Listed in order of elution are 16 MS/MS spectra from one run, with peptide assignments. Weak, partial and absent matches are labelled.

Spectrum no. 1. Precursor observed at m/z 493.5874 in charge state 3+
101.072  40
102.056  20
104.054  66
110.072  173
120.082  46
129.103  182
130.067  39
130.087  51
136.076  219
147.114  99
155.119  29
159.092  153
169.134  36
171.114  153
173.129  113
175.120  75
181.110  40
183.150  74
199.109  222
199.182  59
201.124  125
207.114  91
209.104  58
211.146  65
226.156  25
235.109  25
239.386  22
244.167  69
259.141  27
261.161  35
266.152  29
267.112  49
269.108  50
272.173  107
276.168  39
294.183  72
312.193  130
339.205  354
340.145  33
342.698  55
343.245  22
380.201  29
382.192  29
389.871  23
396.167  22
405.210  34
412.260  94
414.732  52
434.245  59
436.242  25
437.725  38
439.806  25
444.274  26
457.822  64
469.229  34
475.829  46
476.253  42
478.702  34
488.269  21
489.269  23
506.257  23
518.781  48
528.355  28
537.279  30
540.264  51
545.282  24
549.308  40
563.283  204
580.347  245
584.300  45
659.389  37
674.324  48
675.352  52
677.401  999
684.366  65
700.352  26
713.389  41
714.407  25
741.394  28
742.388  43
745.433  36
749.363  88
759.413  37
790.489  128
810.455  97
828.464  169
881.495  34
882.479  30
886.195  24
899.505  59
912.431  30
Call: QNKPVYWGTETR - fairly high, 90%
Fragment ions:
- a1, 101.072
- imm(E), 102.056
- imm(Y), 136.076
- imm(W), 159.092
- y1, 175.120
- y2-NH3, 259.141
- y2, 276.168
- y3, 405.210
- y4, 506.257
- y5, 563.283
- y6, 749.363
- y7, 912.431

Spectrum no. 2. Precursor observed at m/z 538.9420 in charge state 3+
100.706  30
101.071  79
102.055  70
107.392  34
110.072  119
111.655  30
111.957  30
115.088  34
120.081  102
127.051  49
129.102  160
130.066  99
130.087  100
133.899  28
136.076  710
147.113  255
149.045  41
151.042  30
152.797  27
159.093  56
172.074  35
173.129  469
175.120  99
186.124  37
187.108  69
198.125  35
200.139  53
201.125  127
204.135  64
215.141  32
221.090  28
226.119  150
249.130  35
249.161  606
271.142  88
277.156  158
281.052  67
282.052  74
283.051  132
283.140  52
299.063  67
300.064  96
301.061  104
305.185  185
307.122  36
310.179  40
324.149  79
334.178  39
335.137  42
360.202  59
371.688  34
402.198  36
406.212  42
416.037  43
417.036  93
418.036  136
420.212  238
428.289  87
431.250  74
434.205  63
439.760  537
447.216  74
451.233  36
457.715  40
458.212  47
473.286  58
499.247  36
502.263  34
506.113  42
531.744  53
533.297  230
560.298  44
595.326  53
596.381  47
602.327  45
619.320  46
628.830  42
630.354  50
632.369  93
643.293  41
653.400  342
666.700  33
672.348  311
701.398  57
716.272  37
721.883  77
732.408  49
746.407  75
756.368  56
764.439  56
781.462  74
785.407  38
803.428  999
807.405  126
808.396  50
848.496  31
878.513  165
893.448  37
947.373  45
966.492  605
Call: GDVSHRFDVEIANR - fairly high, 90%
Fragment ions:
- imm(E), 102.055
- imm(H), 110.072
- imm(F), 120.081
- y1, 175.120
- y3, 360.202
- b8++, 457.715
- y4, 473.286
- y9++, 560.298
- y5, 602.327
- y10++, 628.830
- y11++, 672.348
- y6, 701.398
- y12++, 721.883

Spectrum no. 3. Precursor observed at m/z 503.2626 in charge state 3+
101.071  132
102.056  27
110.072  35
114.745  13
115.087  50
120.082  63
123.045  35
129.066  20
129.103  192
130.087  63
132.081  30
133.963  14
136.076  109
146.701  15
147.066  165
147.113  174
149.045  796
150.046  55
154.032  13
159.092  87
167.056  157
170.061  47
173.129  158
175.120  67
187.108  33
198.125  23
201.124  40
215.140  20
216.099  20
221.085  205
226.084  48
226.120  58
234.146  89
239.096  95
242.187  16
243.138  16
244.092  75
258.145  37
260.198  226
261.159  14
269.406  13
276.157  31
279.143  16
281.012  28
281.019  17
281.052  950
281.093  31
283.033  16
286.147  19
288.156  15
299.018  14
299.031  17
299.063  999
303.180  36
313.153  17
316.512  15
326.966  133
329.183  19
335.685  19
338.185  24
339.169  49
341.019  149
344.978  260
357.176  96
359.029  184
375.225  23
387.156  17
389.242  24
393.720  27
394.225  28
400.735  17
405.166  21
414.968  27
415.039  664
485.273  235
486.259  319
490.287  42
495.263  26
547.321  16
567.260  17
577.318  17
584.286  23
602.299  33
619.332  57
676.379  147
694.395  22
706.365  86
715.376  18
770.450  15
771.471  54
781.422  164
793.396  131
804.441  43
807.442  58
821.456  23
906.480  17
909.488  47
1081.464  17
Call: WKDATLSSETLEK - fairly high, 90%
Fragment ions:
- imm(E), 102.056
- y1-H2O, 129.103
- y1-NH3, 130.087
- y1, 147.113
- imm(W), 159.092
- y2-H2O, 258.145
- y2, 276.157
- y3, 389.242
- y4, 490.287
- y9-H2O++, 495.263
- b5-H2O, 584.286
- b5, 602.299
- y5, 619.332
- y6, 706.365
- b6, 715.376
- y7, 793.396
- y8, 906.480

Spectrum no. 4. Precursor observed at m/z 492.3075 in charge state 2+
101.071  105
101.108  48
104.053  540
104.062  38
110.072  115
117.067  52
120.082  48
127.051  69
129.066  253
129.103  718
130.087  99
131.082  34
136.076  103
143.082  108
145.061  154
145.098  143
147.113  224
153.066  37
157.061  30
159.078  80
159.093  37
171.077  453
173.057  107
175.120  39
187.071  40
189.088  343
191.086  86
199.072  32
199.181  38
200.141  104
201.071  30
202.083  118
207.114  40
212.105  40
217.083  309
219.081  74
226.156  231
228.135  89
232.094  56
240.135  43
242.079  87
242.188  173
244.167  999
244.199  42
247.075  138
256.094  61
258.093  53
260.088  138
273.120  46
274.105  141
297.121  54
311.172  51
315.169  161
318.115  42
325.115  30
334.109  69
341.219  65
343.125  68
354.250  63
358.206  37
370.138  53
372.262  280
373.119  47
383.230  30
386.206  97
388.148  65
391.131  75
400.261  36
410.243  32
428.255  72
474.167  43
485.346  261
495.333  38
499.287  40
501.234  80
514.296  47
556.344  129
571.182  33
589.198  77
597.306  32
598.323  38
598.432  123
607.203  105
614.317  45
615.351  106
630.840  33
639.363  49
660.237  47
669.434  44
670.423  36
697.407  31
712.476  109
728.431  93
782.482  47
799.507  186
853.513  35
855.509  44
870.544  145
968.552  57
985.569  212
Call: KWLPNVVK - fairly high, 90%
Fragment ions:
- a1, 101.108
- y1-H2O, 129.103
- y1-NH3, 130.087
- y1, 147.113
- imm(W), 159.093
- b7-H2O++, 410.243
- y7++, 428.255
- y5, 556.344
- b5, 639.363
- y6, 669.434
- y7, 855.509
Likely also present: TDGSMDASNILKPK (3+, m/z 492.92): b2 217.083, y2 244.167, b3 274.105, y3 372.262, y4 485.346, y5 598.432, b6 607.203, y6 712.476, y7 799.507, y8 870.544, y9 985.569

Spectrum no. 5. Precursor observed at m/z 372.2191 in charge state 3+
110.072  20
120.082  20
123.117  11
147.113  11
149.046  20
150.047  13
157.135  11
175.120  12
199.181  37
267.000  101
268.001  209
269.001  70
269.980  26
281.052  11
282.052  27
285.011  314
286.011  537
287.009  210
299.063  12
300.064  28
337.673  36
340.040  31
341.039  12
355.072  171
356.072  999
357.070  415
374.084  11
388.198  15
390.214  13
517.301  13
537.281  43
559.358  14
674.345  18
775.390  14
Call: LILTHFSQR - fairly high, 90%
Fragment ions:
- imm(H), 110.072
- imm(F), 120.082
- y1, 175.120
- a2, 199.181
- y5++, 337.673
- y6++, 388.198
- y3, 390.214
- y4, 537.281
- y5, 674.345
- y6, 775.390

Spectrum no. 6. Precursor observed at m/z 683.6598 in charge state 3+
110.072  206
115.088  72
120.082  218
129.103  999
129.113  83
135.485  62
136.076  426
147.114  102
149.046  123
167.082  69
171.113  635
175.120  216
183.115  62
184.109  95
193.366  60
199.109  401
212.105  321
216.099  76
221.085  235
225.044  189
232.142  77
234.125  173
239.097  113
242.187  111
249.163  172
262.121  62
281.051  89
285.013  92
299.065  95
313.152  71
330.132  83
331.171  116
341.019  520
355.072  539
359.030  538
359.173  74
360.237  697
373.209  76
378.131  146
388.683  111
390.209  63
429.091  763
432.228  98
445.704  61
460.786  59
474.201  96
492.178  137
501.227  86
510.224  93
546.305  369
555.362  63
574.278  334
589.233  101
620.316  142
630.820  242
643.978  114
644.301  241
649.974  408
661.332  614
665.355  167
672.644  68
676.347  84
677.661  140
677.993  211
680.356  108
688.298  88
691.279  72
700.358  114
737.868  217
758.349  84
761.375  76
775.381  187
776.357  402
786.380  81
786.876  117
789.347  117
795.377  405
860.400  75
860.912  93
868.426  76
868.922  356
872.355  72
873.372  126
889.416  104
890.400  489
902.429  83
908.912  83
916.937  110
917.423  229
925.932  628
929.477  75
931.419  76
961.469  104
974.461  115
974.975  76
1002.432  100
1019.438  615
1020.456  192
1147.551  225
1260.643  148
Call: NTIQSKQESMSDQQAEPK - low, 50%
Fragment ions:
- y1-H2O, 129.103
- y1, 147.114
- b2, 216.099
- y3, 373.209
- b10++, 574.278
- prec-H2O+++, 677.661
- prec-NH3+++, 677.993
- y6, 700.358
- y15++, 860.912
- y8, 902.429
- b8, 929.477
- b10, 1147.551

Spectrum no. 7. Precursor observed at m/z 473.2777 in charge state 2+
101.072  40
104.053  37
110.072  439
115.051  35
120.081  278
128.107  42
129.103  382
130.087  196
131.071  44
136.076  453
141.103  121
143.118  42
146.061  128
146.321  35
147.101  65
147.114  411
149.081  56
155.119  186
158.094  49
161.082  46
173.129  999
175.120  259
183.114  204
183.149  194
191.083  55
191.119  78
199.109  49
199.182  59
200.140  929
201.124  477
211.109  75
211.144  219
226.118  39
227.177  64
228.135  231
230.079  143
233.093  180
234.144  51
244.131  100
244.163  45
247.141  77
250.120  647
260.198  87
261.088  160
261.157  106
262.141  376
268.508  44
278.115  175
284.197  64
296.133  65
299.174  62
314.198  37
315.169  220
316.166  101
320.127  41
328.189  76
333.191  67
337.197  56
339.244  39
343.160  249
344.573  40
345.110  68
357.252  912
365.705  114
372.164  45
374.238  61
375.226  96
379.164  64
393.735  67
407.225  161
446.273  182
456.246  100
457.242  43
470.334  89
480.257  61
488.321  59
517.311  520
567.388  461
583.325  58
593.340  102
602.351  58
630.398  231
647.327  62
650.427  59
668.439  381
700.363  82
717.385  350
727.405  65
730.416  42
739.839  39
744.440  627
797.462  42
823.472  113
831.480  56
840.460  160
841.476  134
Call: NYTPLPLK - high, 99%
Fragment ions:
- y1-H2O, 129.103
- y1-NH3, 130.087
- imm(Y), 136.076
- y1, 147.114
- a2, 250.120
- y2, 260.198
- b2-NH3, 261.088
- b2, 278.115
- y5++, 284.197
- y3, 357.252
- b3, 379.164
- y4, 470.334
- y5, 567.388
- y6-H2O, 650.427
- y6, 668.439
Likely also present: SINLAISAR (2+, m/z 472.78): y1 175.120, b2 201.124, b3 315.169, y3 333.191, y4 446.273, y5 517.311, y6 630.398, y7 744.440

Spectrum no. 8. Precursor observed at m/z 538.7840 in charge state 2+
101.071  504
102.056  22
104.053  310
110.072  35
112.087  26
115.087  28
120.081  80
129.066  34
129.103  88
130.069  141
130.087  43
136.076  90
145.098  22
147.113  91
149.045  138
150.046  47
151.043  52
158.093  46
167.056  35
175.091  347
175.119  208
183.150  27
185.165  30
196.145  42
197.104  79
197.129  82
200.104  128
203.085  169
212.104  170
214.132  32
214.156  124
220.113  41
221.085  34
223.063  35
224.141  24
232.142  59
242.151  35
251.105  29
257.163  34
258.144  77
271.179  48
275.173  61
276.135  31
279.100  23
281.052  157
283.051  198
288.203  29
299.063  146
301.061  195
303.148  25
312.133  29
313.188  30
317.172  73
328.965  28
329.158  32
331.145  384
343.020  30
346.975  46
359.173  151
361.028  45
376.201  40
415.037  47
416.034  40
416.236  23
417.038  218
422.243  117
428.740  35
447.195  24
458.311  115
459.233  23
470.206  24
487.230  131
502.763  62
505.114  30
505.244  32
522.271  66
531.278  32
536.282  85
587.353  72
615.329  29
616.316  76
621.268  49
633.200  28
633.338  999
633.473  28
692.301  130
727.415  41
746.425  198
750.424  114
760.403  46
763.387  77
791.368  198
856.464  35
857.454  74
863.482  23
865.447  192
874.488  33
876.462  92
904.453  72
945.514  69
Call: MAQIPNFQK - high, 99%
Fragment ions:
- imm(Q), 101.071
- imm(M), 104.053
- imm(F), 120.081
- y1-H2O, 129.103
- y1-NH3, 130.087
- y1, 147.113
- a2, 175.091
- b2, 203.085
- y2-H2O, 257.163
- y2-NH3, 258.144
- y2, 275.173
- a3, 303.148
- internal-AQI, 313.188
- y5++, 317.172
- b3, 331.145
- internal-PNF, 359.173
- y3, 422.243
- internal-PNFQ, 487.230
- y4, 536.282
- y5-NH3, 616.316
- y5, 633.338
- y6, 746.425
- y7-NH3, 857.454
- y7, 874.488
- y8, 945.514

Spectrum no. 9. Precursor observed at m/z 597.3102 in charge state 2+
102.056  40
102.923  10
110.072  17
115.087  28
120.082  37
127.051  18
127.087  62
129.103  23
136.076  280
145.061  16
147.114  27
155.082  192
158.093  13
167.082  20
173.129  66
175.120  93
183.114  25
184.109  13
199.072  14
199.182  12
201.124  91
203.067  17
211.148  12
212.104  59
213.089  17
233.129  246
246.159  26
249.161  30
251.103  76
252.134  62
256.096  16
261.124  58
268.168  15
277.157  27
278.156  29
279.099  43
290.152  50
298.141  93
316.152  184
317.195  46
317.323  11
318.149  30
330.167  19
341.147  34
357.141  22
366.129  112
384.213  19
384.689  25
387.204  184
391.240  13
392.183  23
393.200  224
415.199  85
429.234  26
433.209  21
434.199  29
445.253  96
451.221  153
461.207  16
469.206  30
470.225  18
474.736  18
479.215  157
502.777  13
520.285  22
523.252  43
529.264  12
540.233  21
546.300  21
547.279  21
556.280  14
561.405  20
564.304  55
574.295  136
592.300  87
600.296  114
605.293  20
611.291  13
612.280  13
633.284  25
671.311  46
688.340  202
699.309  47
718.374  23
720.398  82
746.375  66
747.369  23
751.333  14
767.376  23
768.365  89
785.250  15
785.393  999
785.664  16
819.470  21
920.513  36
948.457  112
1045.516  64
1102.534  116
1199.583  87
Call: GSETVSIEIMK - fairly high, 90%
Fragment ions:
- imm(E), 102.056
- b2-H2O, 127.051
- y1-H2O, 129.103
- b2, 145.061
- y1, 147.114
- b3-H2O, 256.096
- y2-NH3, 261.124
- y2, 278.156
- b4-H2O, 357.141
- y3, 391.240
- y4, 520.285
- y6, 720.398
- y7, 819.470
- y8, 920.513

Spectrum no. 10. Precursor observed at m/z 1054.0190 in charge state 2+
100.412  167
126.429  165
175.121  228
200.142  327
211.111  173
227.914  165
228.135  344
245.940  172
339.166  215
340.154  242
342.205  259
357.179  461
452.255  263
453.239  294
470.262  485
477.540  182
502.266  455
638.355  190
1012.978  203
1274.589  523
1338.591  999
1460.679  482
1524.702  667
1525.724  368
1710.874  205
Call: QVELISVGDTSSLM[+15.9949]EPETR - fairly high, 90%
Fragment ions:
- y1, 175.121
- a2, 200.142
- b2-NH3, 211.111
- b2, 228.135
- b3-H2O, 339.166
- b3-NH3, 340.154
- internal-VEL, 342.205
- b3, 357.179
- b4-H2O, 452.255
- b4-NH3, 453.239
- b4, 470.262
- y4, 502.266
- y12-CH4SO, 1274.589
- y12, 1338.591
- y14, 1524.702

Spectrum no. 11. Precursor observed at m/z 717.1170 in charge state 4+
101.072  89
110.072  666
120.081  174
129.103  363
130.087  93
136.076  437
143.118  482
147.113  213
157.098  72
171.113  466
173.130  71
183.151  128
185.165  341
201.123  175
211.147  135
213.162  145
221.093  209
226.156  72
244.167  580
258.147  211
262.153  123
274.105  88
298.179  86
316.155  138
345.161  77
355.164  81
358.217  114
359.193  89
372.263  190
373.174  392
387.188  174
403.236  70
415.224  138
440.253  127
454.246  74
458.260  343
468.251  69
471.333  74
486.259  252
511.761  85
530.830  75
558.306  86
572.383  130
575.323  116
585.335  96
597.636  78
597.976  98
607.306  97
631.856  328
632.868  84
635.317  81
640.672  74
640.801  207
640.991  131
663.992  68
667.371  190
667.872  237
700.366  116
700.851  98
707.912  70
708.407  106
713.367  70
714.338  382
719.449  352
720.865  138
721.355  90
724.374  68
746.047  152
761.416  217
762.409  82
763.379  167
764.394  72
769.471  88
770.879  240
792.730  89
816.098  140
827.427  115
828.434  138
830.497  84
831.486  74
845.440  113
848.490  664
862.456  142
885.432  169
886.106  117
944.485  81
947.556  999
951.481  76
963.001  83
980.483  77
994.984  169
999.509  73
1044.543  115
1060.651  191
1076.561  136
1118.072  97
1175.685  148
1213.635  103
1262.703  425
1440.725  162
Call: YGISPLFVSM[+15.9949]VSKPSEQHVQIMESR - fairly high, 90%
Fragment ions:
- imm(Q), 101.072
- imm(H), 110.072
- imm(F), 120.081
- imm(Y), 136.076
- b2, 221.093
- y2, 262.153
- y5, 635.317
- y6, 763.379
- y7, 862.456
- y16++, 951.481
- y17++, 994.984
- y8, 999.509

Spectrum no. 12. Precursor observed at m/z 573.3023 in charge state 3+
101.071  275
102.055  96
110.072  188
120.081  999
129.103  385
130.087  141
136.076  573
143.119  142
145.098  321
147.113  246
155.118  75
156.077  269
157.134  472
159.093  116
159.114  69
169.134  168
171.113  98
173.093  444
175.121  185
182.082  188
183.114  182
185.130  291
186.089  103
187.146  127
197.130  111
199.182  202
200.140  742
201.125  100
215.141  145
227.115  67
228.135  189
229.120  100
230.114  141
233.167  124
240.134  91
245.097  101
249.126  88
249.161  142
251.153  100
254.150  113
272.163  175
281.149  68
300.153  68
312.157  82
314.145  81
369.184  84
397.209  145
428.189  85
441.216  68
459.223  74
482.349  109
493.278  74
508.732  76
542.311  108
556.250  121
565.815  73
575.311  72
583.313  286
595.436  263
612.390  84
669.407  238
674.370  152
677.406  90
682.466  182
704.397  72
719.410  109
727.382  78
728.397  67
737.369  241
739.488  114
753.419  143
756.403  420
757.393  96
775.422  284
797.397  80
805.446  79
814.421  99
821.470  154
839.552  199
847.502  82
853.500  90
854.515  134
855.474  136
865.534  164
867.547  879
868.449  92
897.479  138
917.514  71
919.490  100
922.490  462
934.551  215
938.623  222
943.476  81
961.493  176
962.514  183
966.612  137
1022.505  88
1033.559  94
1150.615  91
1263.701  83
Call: M[+15.9949]PHLIELDGLSVSYK - fairly high, 90%
Fragment ions:
- imm(E), 102.055
- imm(H), 110.072
- y1-H2O, 129.103
- y1-NH3, 130.087
- imm(Y), 136.076
- y1, 147.113
- b2, 245.097
- b6++, 369.184
- y3, 397.209
- y5, 583.313
- y13-H2O++, 728.397
- b6, 737.369
- y7, 753.419
- y8, 868.449
- b9, 1022.505

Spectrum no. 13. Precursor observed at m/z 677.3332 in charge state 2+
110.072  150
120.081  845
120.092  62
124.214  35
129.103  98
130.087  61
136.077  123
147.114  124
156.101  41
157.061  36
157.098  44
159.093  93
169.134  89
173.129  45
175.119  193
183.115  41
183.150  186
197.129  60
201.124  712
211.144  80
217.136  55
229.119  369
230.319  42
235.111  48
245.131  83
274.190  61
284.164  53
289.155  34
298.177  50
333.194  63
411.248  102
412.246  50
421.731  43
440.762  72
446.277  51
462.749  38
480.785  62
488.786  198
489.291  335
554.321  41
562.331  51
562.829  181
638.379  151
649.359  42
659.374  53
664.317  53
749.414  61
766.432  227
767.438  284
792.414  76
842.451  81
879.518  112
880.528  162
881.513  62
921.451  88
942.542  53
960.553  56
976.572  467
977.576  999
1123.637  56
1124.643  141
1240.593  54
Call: ISTMEGSMALWK - high, 99%
Fragment ions:
- y1-H2O, 129.103
- y1-NH3, 130.087
- y1, 147.114
- imm(W), 159.093
- a2, 173.129
- b2-H2O, 183.115
- b2, 201.124
- b3-H2O, 284.164
- y2, 333.194
- y3, 446.277
- y7, 792.414
- y8, 921.451
- y11, 1240.593

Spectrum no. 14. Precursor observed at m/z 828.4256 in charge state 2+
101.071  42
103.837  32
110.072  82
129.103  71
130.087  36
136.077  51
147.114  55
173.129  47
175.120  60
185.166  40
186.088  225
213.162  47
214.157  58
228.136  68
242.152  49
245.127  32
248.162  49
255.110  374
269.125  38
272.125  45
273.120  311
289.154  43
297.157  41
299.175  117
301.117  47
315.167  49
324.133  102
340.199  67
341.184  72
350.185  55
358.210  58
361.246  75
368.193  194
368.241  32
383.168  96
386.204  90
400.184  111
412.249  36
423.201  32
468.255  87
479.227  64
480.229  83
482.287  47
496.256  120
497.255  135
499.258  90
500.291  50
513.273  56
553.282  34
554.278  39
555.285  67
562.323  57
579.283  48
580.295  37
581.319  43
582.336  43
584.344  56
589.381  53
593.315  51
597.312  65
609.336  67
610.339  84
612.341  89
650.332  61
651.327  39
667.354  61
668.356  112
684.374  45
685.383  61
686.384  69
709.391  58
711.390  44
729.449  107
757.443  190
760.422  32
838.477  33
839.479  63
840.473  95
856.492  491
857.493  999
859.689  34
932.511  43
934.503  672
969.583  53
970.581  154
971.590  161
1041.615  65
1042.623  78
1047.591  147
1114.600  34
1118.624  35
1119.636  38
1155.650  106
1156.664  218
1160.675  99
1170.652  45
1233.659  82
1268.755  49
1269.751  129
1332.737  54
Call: DAHVDSVLTLGEPFR - fairly high, 90%
Fragment ions:
- imm(H), 110.072
- y1, 175.120
- b3, 324.133
- b4, 423.201
- y8, 932.511
- y10, 1118.624
- y10 isotope, 1119.636
- y11, 1233.659
- y12, 1332.737

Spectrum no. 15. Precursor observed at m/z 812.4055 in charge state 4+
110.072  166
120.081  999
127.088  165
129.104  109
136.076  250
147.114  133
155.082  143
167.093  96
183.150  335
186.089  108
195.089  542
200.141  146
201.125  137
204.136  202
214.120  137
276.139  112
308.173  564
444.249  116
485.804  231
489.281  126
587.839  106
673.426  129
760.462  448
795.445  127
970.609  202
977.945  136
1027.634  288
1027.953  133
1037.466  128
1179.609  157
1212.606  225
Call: GHIWVEGDNYFHSIDSNTFGPISSGLVIGK - fairly high, 90%
Fragment ions:
- imm(H), 110.072
- imm(F), 120.081
- internal-GP-CO, 127.088
- y1-H2O, 129.104
- imm(Y), 136.076
- y1, 147.114
- internal-GP, 155.082
- a2, 167.093
- b2, 195.089
- internal-SI, 201.125
- y2, 204.136
- b3, 308.173
- y10++, 485.804
- y12++, 587.839
- y7, 673.426
- y8, 760.462
- y10, 970.609
- b17-NH3++, 977.945
- y11, 1027.634
- b18-H2O++, 1027.953

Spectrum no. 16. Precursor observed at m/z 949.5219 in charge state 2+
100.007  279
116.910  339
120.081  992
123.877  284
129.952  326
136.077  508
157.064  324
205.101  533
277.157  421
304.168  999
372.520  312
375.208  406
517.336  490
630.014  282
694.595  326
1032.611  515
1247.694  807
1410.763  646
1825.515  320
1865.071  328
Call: FGVIAYSQSLDTVGILSK - fairly high, 90%
Fragment ions:
- imm(F), 120.081
- imm(Y), 136.077
- b2, 205.101
- b3, 304.168
- y5, 517.336
- y10, 1032.611
- y12, 1247.694
- y13, 1410.763

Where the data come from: Sample origin: Saccharomyces cerevisiae. Conditions of this sample: material: mitochondria; genotype: wild type; method: Orbitrap Exploris 480, DDA positive mode. Proteolytic enzyme: trypsin. Fragmentation = HCD.